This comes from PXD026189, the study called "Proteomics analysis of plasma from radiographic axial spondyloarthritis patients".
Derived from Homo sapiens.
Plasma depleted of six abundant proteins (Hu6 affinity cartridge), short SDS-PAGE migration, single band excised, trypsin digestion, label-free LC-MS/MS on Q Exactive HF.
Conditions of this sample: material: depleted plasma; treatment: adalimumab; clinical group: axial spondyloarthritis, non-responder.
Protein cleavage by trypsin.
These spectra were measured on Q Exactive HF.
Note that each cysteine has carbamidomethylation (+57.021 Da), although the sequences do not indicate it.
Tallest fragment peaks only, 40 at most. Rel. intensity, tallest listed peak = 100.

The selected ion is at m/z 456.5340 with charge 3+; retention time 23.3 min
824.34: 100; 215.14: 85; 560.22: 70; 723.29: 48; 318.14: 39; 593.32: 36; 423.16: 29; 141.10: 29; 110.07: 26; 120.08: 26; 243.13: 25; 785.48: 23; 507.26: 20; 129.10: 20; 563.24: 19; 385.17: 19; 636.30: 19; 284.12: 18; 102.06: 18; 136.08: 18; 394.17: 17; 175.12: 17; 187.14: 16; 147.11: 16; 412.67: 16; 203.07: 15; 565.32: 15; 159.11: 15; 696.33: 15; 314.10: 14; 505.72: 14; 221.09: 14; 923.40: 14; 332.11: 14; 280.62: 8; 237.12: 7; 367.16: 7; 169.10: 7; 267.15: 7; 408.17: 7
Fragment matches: nothing assigned
Possible sequences: no peptide assigned